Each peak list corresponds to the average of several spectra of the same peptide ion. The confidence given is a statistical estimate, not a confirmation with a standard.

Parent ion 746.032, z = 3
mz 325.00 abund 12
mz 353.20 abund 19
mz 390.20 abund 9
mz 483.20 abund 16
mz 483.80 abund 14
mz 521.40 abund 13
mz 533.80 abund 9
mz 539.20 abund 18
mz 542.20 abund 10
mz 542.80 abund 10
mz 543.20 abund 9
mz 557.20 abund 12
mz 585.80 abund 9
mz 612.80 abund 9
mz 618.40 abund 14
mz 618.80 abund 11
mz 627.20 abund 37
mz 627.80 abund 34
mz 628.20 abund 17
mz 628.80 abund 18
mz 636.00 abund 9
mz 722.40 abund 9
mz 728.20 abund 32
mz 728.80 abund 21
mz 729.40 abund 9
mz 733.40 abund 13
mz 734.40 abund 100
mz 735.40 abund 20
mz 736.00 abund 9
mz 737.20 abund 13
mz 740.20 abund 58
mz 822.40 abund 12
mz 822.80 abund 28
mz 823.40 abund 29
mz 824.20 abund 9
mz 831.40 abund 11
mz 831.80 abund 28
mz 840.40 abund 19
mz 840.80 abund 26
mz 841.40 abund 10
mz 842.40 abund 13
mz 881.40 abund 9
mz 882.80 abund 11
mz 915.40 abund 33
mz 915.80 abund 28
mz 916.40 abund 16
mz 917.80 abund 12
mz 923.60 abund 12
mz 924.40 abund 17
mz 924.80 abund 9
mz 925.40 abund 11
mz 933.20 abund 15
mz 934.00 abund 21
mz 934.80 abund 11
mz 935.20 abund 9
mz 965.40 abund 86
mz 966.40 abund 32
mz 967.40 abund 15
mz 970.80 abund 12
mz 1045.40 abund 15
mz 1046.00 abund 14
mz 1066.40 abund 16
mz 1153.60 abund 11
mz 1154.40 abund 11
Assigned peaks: y4 (390.20), y9 (965.40), y10 (1066.40), y11 (1153.60), y12²⁺ (612.80), y14²⁺ (728.20), y17²⁺ (840.80), b6 (557.20), b12²⁺ (542.20), b13²⁺ (585.80), b18²⁺ (842.40), b4-H2O (353.20), b6-H2O (539.20), b14-H2O²⁺ (627.20), precursor-H2O³⁺ (740.20), y9 13C (966.40)
Putative peptide: EAGISVPAGMVASTPDEAYTAAK
Confidence: 90%
Modified residues: none; Backbone bonds with an ion: 8 of 22; Residues the ladder does not order: E1-V6, P7-G9, M10-V11, P15-A18, T20-K23

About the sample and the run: The biological material was derived from Danio rerio. These are CID spectra. Fragment m/z values are accurate only to about 0.5.